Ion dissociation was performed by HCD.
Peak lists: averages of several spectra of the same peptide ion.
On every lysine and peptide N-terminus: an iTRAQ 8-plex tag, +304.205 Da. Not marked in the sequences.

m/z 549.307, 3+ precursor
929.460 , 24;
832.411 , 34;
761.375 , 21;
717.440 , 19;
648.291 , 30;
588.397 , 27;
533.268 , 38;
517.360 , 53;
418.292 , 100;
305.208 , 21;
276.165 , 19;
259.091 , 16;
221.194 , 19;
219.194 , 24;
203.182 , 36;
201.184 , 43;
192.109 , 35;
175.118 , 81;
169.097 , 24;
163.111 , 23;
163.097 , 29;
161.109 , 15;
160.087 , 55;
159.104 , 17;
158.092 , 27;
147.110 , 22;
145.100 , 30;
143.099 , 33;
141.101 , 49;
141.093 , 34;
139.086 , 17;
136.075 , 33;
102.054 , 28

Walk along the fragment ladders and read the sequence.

Neutral precursor mass: 1644.899 Da, from m/z 549.307 at charge 3+.

y ladder, starting at 19.018 for water plus a proton, read from the C-terminus:
y1 175.118: +156.100 = R
y2 276.165: +101.047 = T
y4 533.268: +257.103 = a gap that could be A + W, or E + Q
y5 648.291: +115.023 = D
y6 761.375: +113.084 = L/I
y7 832.411: +71.036 = A
y8 929.460: +97.049 = P
Last y ion to MH+: 716.45 = residues left unassigned

b ions in order from the N-terminus, measured from a proton (1.007):
b1 418.292: +417.285 = L/I with the terminal +304.21
b2 517.360: +99.068 = V
b3 588.397: +71.037 = A
b4 717.440: +129.043 = E

These singly charged ions give only part of the sequence: LVAEPALD[257.103]TR. Leu and Ile weigh the same, so both are written L.

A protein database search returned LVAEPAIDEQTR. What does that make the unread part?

The gap of 257.103 is EQ, calculated 257.101.
Calculated mass 1644.899 Da; observed 1644.899 Da.

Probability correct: 0.99
Explained peaks:
102.054: E immonium
141.101: int PA-CO
158.092: y1-NH3
169.097: int PA
175.118: y1
276.165: y2
305.208: tag ion
418.292: b1
517.360: b2
533.268: y4
588.397: b3
648.291: y5
717.440: b4
761.375: y6
832.411: y7
929.460: y8